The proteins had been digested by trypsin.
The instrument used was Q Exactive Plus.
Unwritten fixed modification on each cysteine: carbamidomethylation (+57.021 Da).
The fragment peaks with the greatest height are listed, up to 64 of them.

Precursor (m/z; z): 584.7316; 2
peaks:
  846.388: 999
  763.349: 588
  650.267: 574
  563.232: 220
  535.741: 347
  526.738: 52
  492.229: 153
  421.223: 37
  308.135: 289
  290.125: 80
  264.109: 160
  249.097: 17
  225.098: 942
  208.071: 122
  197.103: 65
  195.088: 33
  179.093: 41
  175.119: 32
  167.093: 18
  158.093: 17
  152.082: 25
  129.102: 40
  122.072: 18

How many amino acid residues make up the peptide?
11 residues.

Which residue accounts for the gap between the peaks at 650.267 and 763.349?
The residue matching the gap of 113.082 is leucine or isoleucine (L/I), residue mass 113.084.

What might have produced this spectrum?
SHT(ph)LSGGCGGR
Posterior probability: 99%

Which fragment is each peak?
{"y1+ +R": 175.119, "y6+": 563.232, "y7+ +S": 650.267, "y8+ +L": 763.349, "b2+ +SH": 225.098, "y1-NH3+": 158.093, "y9-H3PO4+": 846.388, "y10-H3PO4++": 492.229, "b3-H3PO4+": 308.135, "b4-H3PO4+": 421.223, "a2+": 197.103, "precursor-H3PO4++": 535.741}

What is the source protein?
Insulin receptor substrate 2 (IRS2, Q9Y4H2), residues 402 to 412.

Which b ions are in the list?
b2.

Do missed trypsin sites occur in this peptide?
There are none.